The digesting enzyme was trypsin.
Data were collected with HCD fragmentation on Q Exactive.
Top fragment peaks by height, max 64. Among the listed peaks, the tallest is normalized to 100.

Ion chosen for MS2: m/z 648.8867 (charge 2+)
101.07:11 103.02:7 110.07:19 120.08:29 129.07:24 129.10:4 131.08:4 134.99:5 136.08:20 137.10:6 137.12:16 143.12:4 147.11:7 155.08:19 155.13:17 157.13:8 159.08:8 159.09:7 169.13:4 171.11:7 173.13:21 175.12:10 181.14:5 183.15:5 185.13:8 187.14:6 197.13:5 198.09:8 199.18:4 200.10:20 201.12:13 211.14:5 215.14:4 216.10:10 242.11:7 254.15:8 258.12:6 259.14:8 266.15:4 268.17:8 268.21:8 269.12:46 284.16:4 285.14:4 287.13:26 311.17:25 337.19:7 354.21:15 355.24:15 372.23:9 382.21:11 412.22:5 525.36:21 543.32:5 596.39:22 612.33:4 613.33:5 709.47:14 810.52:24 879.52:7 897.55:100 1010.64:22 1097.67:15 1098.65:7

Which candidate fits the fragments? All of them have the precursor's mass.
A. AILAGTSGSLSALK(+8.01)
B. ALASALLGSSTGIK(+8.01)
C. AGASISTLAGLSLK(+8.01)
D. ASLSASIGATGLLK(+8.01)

C. b and y ions matched to peaks: 3 for A, 3 for B, 13 for C and 3 for D.

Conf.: near certain
Marked peaks:
  101.07 a2
  129.07 b2
  131.08 internal AS-CO
  137.12 y1-H2O
  143.12 internal GL-CO
  155.13 y1
  157.13 internal LA-CO
  159.08 internal AS
  171.11 internal GL
  173.13 internal SI-CO
  185.13 internal LA
  187.14 internal TL-CO
  197.13 internal TL-H2O
  198.09 internal GAS-H2O
  200.10 b3
  201.12 internal SI
  215.14 internal TL
  216.10 internal GAS
  259.14 a4
  268.21 y2
  269.12 b4-H2O
  287.13 b4
  355.24 y3
  382.21 b5-H2O
  525.36 y5
  596.39 y6
  709.47 y7
  810.52 y8
  897.55 y9
  1010.64 y10
  1097.67 y11